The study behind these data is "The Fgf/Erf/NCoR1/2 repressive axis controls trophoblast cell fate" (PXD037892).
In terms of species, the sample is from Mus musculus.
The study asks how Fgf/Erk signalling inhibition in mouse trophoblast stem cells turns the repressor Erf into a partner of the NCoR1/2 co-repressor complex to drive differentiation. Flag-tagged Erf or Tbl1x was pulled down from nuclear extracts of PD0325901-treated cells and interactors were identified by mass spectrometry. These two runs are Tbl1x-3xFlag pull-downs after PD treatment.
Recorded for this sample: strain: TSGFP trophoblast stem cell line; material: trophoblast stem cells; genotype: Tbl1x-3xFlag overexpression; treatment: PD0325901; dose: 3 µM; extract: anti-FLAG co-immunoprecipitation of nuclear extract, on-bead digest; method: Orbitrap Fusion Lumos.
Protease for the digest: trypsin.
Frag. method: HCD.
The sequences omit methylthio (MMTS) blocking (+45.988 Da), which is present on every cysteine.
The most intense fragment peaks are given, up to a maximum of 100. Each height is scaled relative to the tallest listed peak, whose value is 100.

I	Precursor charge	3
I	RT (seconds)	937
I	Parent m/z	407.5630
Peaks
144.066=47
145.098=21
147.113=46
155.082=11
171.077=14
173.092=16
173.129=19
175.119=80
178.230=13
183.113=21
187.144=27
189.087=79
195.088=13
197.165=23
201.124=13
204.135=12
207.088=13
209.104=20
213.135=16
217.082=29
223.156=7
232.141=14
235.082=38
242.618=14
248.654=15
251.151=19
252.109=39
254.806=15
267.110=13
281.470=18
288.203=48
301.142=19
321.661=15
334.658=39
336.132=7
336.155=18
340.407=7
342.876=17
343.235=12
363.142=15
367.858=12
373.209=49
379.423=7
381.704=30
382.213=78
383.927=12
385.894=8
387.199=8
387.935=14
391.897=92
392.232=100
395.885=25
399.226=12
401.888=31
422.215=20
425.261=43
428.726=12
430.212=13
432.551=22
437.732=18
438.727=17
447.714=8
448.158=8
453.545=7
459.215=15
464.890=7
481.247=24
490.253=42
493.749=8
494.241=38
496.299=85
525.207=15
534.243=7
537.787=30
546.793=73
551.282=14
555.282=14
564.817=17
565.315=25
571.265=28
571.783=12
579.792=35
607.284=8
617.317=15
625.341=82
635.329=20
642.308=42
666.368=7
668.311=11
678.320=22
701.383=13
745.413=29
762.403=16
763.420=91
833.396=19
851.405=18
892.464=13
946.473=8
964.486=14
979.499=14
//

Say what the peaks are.
y1 +K = 147.113; y5 = 666.368; y6 +P = 763.420; y6++ = 382.213; y7 +E = 892.464; y8 +S = 979.499; y8++ = 490.253; y9++ +L = 546.793; b9++ = 537.787; y6-H2O = 745.413; y6-H2O++ = 373.209; y7-H2O++ = 437.732; y8-H2O++ = 481.247; precursor-NH3+++ = 401.888; int PERPH = 617.317

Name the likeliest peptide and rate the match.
{"KLSEPERPHK": "almost certain, 99%"}
Another precursor seems to contribute: DTNHGPQNHEAHLR, 4+, precursor 407.19. Ions: y1 = 175.119; b2 = 217.082; y2 = 288.203; y3 = 425.261; y4 = 496.299; b5 = 525.207; y5 = 625.341; y6 = 762.403